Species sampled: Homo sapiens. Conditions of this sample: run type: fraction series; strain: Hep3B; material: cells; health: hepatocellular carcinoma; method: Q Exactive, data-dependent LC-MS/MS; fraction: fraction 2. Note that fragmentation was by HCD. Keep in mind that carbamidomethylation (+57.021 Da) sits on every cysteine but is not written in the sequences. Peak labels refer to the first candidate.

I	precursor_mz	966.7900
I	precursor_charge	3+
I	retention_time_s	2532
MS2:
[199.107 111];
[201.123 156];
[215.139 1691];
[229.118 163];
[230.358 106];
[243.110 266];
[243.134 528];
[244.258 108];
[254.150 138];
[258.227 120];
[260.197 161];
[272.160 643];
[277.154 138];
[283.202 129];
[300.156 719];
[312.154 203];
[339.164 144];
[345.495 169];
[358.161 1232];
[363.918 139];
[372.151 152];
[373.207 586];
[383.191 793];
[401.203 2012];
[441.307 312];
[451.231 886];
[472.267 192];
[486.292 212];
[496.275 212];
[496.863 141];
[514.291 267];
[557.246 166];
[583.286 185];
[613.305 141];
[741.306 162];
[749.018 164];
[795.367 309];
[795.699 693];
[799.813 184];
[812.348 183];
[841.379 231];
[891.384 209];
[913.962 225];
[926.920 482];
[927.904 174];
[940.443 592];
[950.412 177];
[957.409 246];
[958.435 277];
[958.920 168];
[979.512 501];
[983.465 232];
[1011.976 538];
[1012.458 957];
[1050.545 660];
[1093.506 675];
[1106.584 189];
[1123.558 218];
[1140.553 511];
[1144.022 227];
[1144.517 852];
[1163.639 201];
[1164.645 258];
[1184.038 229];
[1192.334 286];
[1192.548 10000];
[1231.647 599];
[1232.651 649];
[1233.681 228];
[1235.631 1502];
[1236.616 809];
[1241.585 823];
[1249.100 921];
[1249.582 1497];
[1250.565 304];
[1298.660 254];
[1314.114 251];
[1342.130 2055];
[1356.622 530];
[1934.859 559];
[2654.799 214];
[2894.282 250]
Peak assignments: 451.23 -> y3, 891.38 -> y14^2, 926.92 -> y15^2, 983.47 -> y16^2, 1011.98 -> y17^2, 1093.51 -> y18^2, 1144.02 -> y19^2, 1192.55 -> y20^2, 1249.10 -> y21^2, 1342.13 -> y23^2, 215.14 -> b2, 272.16 -> b3, 401.20 -> b4, 514.29 -> b5, 1184.04 -> y20-NH3^2, 254.15 -> b3-H2O, 383.19 -> b4-H2O, 496.28 -> b5-H2O, 373.21 -> a4, 486.29 -> a5, 199.11 -> internal PT, 243.11 -> internal AGN, 243.13 -> internal EI, 300.16 -> internal LGE, 1144.52 -> y19^2 M+1
Call: TLGEIPTYGLAGNREEQEELMDFER picked at isotope +1 (prob. 90%)
Modifications: none | Elemental formula: C124H193N33O45S | Explained intensity: 56% | Bond coverage: 11 of 24 | From protein: U4/U6.U5 tri-snRNP-associated protein 1 (SART1, O43290) | Neutral mass: 2897.348 Da (M+1 peak)